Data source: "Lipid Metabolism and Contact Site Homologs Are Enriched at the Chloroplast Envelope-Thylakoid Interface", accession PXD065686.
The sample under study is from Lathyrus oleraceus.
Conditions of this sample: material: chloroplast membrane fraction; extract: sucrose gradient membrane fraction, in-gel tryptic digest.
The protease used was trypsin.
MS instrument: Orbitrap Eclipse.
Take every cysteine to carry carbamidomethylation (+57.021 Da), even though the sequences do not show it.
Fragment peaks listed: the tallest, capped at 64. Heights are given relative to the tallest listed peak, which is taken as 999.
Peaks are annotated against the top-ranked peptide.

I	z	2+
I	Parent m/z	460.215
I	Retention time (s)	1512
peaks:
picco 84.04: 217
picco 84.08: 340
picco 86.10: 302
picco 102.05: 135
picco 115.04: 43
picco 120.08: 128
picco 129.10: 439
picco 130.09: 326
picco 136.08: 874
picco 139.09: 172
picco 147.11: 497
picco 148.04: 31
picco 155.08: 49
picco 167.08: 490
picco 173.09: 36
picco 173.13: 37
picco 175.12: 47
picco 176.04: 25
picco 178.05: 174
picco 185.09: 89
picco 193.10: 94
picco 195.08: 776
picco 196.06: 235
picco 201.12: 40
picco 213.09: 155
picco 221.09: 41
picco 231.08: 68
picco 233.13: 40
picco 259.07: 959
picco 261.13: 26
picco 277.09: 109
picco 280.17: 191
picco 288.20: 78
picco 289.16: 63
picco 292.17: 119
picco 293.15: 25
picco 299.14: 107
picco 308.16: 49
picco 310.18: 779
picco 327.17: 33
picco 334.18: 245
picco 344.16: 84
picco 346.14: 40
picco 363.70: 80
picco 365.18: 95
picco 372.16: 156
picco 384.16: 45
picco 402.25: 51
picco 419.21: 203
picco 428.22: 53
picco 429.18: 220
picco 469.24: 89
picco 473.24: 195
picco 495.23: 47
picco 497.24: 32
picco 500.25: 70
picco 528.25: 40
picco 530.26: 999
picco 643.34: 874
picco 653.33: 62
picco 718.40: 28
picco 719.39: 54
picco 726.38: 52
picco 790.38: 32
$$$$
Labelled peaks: 147.11: y1; 310.18: y2; 473.24: y3; 530.26: y4; 643.34: y5; 790.38: y6; 277.09: b2; 129.10: y1-H2O; 130.09: y1-NH3; 292.17: y2-H2O; 293.15: y2-NH3; 726.38: y6-CH4SO; 213.09: b2-CH4SO; 259.07: b2-H2O; 372.16: b3-H2O; 429.18: b4-H2O; 102.05: a1; 428.22: p-CH4SO^2; 193.10: internal GY-CO; 221.09: internal GY; 233.13: internal M[Oxidation]L-CO; 261.13: internal M[Oxidation]L; 334.18: internal LGY; 384.16: internal GYY; 497.24: internal LGYY; 84.04: immonium E-H2O; 84.08: immonium K-NH3; 86.10: immonium L/I; 136.08: immonium Y
Proposed peptides: {"EM[Oxidation]LGYYK": 0.99}
Calculated monoisotopic mass: 918.4157 Da | Intensity explained: 68% | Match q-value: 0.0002 | Precursor neutral mass: 918.415 Da | Order taken from the database: none